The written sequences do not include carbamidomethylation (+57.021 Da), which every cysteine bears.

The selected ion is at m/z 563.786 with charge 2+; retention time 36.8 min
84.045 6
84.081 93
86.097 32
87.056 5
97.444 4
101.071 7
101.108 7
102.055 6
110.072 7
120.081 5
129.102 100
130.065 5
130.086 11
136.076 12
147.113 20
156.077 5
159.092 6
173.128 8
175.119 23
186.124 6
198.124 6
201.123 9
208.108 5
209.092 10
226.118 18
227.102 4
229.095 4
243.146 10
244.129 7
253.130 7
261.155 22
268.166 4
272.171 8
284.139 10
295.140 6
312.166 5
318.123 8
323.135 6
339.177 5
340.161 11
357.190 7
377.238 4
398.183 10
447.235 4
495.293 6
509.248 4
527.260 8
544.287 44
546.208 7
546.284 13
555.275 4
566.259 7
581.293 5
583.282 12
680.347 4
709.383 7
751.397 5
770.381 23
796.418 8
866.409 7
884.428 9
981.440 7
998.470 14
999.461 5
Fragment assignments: 147.113: y1 +K; 261.155: y2 +N; 447.235: y3 +W; 544.287: y4 +P; 770.381: y6 +PE; 884.428: y7 +N; 998.470: y8 +N; 243.146: b2 +KN; 357.190: b3 +N; 583.282: b5 +PE; 866.409: b7 +PW; 129.102: y1-H2O; 130.086: y1-NH3; 244.129: y2-NH3; 527.260: y4-NH3; 981.440: y8-NH3; 226.118: b2-NH3; 339.177: b3-H2O; 340.161: b3-NH3; 566.259: b5-NH3; 101.108: a1; 555.275: precursor-NH3(2+); 398.183: internal PWN; 84.045: E-H2O immonium; 84.081: K-NH3 immonium; 87.056: N immonium; 102.055: E immonium; 159.092: W immonium
What it could be:
- KNNPEPWNK	0.99
Elemental formula: C50H75N15O15
Share of listed intensity explained: 64%
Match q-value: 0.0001
Protein's organism: Mus musculus
Neutral mass: 1125.557 Da

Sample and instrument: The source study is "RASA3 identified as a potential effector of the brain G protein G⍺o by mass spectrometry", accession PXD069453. Sample from Mus musculus. Sample conditions: material: whole brain lysate immunoprecipitate; treatment: control IgG IP; extract: gel plug in-gel tryptic digest. Proteins were subjected to digestion with trypsin. Instrument: Q Exactive Plus, HCD.